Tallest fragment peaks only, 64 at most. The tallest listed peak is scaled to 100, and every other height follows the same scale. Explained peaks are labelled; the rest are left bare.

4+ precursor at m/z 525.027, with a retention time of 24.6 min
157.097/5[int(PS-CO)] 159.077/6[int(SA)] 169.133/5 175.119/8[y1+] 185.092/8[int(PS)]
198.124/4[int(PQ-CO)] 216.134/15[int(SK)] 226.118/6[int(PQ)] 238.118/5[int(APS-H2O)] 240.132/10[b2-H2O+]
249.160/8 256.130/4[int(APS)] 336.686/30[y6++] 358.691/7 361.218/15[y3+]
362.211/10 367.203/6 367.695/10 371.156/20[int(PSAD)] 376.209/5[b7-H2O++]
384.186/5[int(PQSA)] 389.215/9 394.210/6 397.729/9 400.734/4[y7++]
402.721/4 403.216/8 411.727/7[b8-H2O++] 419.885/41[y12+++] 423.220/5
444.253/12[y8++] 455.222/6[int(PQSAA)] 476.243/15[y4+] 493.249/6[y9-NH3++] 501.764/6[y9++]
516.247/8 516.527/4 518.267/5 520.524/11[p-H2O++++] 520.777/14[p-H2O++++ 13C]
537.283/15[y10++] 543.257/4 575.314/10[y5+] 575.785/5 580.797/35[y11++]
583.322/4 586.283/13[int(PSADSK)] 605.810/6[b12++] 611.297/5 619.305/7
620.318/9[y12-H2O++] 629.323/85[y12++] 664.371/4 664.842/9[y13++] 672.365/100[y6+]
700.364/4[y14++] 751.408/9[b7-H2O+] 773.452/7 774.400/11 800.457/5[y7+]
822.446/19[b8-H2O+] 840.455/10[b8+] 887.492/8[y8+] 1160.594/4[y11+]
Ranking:
  EKKPQSAAPSADSKPVDVSR (0.99)
Modifications: none | Calculated monoisotopic mass: 2096.0862 Da | Matched intensity: 80% | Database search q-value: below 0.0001 | Protein: Aminoacyl tRNA synthetase complex-interacting multifunctional protein 1 (A0A8C2QGX2) | Residues: 145-164 | Organism: Cricetulus griseus | Residues whose order the peaks leave open: E1-S6, V18-S19

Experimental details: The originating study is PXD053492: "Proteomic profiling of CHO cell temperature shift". The biological material was derived from Cricetulus griseus. The sample: strain: CHO-K1 (monoclonal antibody producing); material: cells; medium: SFM-II; treatment: temperature shift to 31 °C. The sample was digested using trypsin. Mass spectrometer: Orbitrap Eclipse. Fragmentation method: HCD.